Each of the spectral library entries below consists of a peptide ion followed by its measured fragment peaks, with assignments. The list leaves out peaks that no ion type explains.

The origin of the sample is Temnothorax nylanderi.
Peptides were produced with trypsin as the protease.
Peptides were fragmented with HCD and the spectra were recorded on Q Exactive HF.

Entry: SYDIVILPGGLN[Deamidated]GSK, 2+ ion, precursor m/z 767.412
```text
(223.108 : 266) <a2>,
(251.104 : 109) <b2>,
(286.140 : 80) <int GLN[Deamidated]>,
(366.130 : 718) <b3>,
(406.195 : 148) <y4>,
(440.212 : 131) <int PGGLN[Deamidated]>,
(451.219 : 126) <a4>,
(479.215 : 186) <b4>,
(578.278 : 178) <b5>,
(712.356 : 180) <y8-H2O>,
(730.375 : 1000) <y8>,
(843.461 : 363) <y9>,
(956.540 : 244) <y10>,
(1055.626 : 137) <y11>
```
Posterior probability: 90%

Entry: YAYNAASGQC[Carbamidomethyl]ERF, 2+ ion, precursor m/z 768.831
```text
(207.112 : 558) <a2>,
(235.108 : 549) <b2>,
(349.153 : 360) <int AYN>,
(796.345 : 576) <y6>,
(883.362 : 976) <y7>,
(954.409 : 1000) <y8>,
(1025.448 : 647) <y9>,
(1139.503 : 588) <y10>,
(1302.549 : 226) <y11>
```
Posterior probability: 99%